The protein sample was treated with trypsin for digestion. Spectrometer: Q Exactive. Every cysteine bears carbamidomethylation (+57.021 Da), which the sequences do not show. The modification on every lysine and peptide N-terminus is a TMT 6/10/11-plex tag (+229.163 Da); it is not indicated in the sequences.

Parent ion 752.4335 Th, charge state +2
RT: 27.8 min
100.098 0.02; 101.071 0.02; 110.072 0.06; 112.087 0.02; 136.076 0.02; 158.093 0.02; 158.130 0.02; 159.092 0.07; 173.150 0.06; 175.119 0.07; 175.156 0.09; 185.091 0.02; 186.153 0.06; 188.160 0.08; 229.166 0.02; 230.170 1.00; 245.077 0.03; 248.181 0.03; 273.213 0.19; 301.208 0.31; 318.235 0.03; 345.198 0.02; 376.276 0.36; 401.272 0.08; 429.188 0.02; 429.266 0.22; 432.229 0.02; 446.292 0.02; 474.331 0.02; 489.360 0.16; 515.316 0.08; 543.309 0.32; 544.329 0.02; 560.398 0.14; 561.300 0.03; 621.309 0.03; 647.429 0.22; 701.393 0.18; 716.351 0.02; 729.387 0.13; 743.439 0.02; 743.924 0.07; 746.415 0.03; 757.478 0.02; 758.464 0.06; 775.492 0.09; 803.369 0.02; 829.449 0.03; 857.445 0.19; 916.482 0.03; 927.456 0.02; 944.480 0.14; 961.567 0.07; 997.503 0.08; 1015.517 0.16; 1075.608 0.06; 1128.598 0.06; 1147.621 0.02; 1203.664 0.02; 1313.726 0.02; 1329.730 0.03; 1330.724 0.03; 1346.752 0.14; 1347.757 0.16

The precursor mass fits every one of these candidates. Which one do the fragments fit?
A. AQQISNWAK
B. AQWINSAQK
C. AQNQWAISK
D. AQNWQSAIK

Answer: D (AQNWQSAIK). Matched b and y ion counts: 6 for A, 6 for B, 10 for C and 16 for D.

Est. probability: 0.99
Assigned peaks: 376.28 (y1); 489.36 (y2); 560.40 (y3); 647.43 (y4); 775.49 (y5); 961.57 (y6); 1075.61 (y7); 1203.66 (y8); 301.21 (b1); 429.27 (b2); 543.31 (b3); 729.39 (b4); 857.45 (b5); 944.48 (b6); 1015.52 (b7); 1128.60 (b8); 757.48 (y5-H2O); 758.46 (y5-NH3); 927.46 (b6-NH3); 997.50 (b7-H2O); 273.21 (a1); 401.27 (a2); 515.32 (a3); 701.39 (a4); 829.45 (a5); 916.48 (a6); 743.44 (precursor-H2O++); 743.92 (precursor-NH3++); 429.19 (internal-QNW); 101.07 (immonium Q); 159.09 (immonium W); 230.17 (intact tag)